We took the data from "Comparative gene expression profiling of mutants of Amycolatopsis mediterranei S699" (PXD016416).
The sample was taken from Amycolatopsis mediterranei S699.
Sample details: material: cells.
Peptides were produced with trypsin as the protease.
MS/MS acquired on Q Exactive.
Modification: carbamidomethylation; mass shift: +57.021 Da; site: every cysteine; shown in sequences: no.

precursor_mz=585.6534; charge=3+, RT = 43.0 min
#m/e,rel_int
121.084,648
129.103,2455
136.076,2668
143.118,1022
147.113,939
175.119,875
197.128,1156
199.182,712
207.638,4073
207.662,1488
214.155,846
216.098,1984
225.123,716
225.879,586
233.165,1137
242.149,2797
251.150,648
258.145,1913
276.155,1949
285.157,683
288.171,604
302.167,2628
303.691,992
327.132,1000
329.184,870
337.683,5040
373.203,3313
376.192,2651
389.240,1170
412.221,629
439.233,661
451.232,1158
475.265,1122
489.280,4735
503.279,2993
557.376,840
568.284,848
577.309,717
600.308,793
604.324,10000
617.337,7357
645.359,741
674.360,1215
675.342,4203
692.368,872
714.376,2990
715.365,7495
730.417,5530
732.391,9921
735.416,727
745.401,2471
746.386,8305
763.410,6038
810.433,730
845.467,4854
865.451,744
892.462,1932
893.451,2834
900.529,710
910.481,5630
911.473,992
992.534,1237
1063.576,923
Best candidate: QILHEAAFLQTNLEK
P(correct): 99%
Competing matches: n/a
Mods: none
Precursor error: +1.2 ppm
Matched intensity: 68%
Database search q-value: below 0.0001
Protein: Tryptophan 2,3-dioxygenase (kynA, A0A9R0P3N4)
Protein's organism: Amycolatopsis mediterranei
Stretches of unproven order: Q1-I2, L3-A6
Fragment annotation:
147.113,y1 +K
276.155,y2 +E
389.240,y3 +L
503.279,y4 +N
604.324,y5 +T
732.391,y6 +Q
845.467,y7 +L
992.534,y8 +F
1063.576,y9 +A
242.149,b2 +QI
692.368,b6
763.410,b7 +A
910.481,b8 +F
129.103,y1-18
258.145,y2-18
714.376,y6-18
715.365,y6-17
225.123,b2-17
475.265,b4-17
302.167,b5-18^2+
674.360,b6-18
675.342,b6-17
337.683,b6-18^2+
745.401,b7-18
746.386,b7-17
373.203,b7-18^2+
892.462,b8-18
893.451,b8-17
214.155,a2
735.416,a7
251.150,internal-LH
329.184,internal-TNL
451.232,internal-LHEA
Likely interfering peptide: NTDGSTDYGILQINSR, charge 3, m/z 585.28; its peaks: y1 175.119, b2 216.098, y3 376.192, y4 489.280, y5 617.337, y6 730.417, y8 900.529